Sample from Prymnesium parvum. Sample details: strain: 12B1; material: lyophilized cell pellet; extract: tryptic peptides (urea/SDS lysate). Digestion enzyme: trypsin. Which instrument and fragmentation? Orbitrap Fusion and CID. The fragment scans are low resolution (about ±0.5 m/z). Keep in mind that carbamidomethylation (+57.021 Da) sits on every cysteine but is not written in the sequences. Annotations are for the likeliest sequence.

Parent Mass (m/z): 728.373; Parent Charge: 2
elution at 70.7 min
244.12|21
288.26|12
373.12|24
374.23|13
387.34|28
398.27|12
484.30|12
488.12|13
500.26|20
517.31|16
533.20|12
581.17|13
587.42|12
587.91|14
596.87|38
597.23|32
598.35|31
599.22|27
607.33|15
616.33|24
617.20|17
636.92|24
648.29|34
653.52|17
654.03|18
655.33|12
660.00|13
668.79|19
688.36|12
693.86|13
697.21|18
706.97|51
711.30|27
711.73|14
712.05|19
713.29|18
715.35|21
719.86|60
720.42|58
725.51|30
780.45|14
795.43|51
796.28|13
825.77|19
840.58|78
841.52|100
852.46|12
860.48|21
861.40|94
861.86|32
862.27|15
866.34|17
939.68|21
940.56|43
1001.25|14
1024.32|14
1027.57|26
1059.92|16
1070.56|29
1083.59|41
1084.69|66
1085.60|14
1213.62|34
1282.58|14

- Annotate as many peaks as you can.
  288.26: y2 +LR, 387.34: y3 +V, 725.51: y6 +PQI, 840.58: y7 +D, 939.68: y8 +V, 1083.59: y10 +GS, 244.12: b2 +NE, 373.12: b3 +E, 517.31: b5 +GS, 616.33: b6 +V, 500.26: b5-17

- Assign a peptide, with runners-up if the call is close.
  NEEGSVDPQIVLR
ID confidence: 0.99

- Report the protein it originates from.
  Uncharacterized protein (AB1Y20_003860, A0AB34J5W9), residues 89 to 101.